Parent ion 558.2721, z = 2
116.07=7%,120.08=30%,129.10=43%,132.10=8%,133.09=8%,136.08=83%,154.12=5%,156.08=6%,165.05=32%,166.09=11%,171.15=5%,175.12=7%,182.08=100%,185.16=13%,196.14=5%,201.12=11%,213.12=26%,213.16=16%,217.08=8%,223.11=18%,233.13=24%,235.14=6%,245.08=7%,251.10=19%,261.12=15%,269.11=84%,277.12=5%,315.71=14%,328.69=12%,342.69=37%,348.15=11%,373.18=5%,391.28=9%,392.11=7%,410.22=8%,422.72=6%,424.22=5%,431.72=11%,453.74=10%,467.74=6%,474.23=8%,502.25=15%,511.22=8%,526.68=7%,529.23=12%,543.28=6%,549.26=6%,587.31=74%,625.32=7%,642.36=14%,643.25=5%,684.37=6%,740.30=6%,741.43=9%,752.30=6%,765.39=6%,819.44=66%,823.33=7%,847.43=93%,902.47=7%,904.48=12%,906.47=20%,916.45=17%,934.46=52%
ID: SERTLPYSY - near certain
Modifications: none | Chemical formula: C50H74N12O17 | Theoretical neutral mass: 1114.5295 Da | Mass error: +0.1 ppm | Bond coverage: 7 of 8 | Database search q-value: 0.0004 | Species: Homo sapiens | Neutral mass: 1114.530 Da
Annotated peaks:
136.08  immonium Y
182.08  y1
217.08  b2
233.13  int. PY-CO
251.10  y2-H2O
261.12  int. PY
269.11  y2
342.69  b6 2+
348.15  int. PYS
373.18  b3
424.22  b7 2+
467.74  b8 2+
474.23  b4
511.22  y4-H2O
529.23  y4
549.26  precursor-H2O 2+
587.31  b5
684.37  b6
819.44  a7
847.43  b7
906.47  a8
916.45  b8-H2O
934.46  b8

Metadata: The sample is from Homo sapiens. W6/32 immunoprecipitation of MHC class I from CHAPS lysates, TFA elution, split onto C18 Sep-Pak with 5/20/35/50% ACN or sequential elution, C18 desalting; nanoLC (EASY-nLC 1200, C18-AQ, 44 min) on Orbitrap Exploris 480 / Q Exactive, DDA. Sample conditions: strain: LP-1; material: cell line MHC class I immunopeptides; extract: 50% acetonitrile C18 elution. Undigested sample; no protease applied. Acquired with HCD fragmentation.